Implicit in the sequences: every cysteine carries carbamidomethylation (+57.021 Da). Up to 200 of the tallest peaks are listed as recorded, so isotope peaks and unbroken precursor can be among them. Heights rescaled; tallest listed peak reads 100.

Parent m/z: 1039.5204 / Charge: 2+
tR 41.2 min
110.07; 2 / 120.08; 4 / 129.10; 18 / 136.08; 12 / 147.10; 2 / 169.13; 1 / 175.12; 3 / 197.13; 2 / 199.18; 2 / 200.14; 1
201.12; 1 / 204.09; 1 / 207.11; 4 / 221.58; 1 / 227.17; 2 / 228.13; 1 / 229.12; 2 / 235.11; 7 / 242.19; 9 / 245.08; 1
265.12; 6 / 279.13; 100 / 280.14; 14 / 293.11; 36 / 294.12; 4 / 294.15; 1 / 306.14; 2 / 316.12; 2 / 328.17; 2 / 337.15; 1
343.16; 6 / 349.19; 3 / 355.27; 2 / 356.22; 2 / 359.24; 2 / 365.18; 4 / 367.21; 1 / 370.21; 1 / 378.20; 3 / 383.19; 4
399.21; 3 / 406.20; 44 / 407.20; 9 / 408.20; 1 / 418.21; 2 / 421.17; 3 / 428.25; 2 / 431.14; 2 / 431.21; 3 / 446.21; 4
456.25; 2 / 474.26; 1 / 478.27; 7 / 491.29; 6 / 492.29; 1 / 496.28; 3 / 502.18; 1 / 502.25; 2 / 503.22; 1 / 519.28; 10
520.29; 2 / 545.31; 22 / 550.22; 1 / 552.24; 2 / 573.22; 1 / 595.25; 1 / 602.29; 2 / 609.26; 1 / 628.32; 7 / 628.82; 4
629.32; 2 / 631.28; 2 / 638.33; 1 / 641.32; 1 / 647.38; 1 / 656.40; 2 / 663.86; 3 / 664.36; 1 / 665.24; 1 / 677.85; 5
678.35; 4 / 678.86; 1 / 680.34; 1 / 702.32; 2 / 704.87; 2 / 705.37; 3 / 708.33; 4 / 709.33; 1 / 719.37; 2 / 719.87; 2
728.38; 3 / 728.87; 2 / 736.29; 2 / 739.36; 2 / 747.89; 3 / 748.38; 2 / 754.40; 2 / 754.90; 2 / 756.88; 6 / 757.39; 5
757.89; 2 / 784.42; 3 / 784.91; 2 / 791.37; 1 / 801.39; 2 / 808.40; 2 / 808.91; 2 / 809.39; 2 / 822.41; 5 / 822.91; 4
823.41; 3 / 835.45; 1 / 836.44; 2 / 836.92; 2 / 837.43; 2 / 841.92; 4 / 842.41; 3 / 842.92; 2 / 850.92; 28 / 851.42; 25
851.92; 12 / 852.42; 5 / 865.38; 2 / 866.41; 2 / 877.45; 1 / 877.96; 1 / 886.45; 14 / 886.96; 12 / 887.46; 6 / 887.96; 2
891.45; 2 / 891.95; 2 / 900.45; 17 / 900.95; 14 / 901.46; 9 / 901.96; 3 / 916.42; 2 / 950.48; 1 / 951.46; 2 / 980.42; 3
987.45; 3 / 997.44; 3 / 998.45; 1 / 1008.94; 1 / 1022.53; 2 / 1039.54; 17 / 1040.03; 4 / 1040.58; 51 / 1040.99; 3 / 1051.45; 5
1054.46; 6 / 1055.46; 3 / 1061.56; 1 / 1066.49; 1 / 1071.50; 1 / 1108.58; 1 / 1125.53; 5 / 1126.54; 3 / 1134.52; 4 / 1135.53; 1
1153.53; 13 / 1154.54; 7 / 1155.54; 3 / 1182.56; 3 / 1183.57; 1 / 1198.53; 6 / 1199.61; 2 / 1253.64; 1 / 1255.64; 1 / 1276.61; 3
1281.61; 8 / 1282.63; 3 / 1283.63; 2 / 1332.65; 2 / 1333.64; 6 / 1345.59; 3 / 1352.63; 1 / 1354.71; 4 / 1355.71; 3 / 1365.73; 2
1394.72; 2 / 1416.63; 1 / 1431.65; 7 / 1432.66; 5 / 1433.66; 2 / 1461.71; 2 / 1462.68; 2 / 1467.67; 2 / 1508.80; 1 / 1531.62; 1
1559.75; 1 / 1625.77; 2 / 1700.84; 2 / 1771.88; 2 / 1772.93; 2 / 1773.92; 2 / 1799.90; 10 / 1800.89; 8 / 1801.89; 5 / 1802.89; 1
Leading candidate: YELLKPTSEHGVTGMGVPY
Probability: 99%
Modifications: none
Elemental formula: C94H144N22O29S
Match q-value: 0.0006
Neutral mass: 2077.026 Da
Termini: one end was not made by the enzyme
Fragment matches: y2 = 279.13; y3 = 378.20; y14 = 1431.65; y15 = 1559.75; y16^2 = 836.92; b2 = 293.11; b3 = 406.20; b4 = 519.28; b5 = 647.38; b11^2 = 628.32; b12 = 1354.71; b12^2 = 677.85; b13^2 = 728.38; b14^2 = 756.88; b15^2 = 822.41; b16 = 1700.84; b16^2 = 850.92; b17 = 1799.90; b17^2 = 900.45; b13-H2O^2 = 719.37; b14-H2O^2 = 747.89; b14-NH3^2 = 748.38; b16-H2O^2 = 841.92; b17-H2O^2 = 891.45; b17-NH3^2 = 891.95; a2 = 265.12; a4 = 491.29; internal VP-CO = 169.13; internal VP = 197.13; internal LL-CO = 199.18; internal VT = 201.12; internal LL = 227.17; internal LK = 242.19; internal LLK = 355.27; internal ELL = 356.22; internal PTSEH = 552.24; internal PTSEHG = 609.26; H immonium = 110.07; Y immonium = 136.08; y2 iso1 = 280.14; b2 iso1 = 294.12; b3 iso1 = 407.20; b3 iso2 = 408.20; a4 iso1 = 492.29; b11^2 iso1 = 628.82; b11^2 iso2 = 629.32; b12^2 iso1 = 678.35; b12^2 iso2 = 678.86; b13-H2O^2 iso1 = 719.87; b13^2 iso1 = 728.87; b14^2 iso1 = 757.39; b14^2 iso2 = 757.89; b15^2 iso1 = 822.91; b15^2 iso2 = 823.41; y16^2 iso1 = 837.43; b16-H2O^2 iso1 = 842.41; b16-H2O^2 iso2 = 842.92; b16^2 iso1 = 851.42; b16^2 iso2 = 851.92; b16^2 iso3 = 852.42; b17^2 iso1 = 900.95; b17^2 iso2 = 901.46; b17^2 iso3 = 901.96; b12 iso1 = 1355.71; y14 iso1 = 1432.66; y14 iso2 = 1433.66; b17 iso1 = 1800.89; b17 iso2 = 1801.89; b17 iso3 = 1802.89

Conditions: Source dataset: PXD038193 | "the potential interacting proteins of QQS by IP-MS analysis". Organism of origin: Arabidopsis thaliana. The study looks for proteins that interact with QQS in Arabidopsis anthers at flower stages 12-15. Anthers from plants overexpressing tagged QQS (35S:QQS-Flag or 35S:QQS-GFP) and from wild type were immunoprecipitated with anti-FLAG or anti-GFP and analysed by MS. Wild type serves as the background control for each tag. Sample details: material: anthers; time: flower stage 12-15; genotype: wild type; extract: anti-FLAG immunoprecipitation. Digestion enzyme: trypsin. The measurements used LTQ as the mass spectrometer and HCD for fragmentation.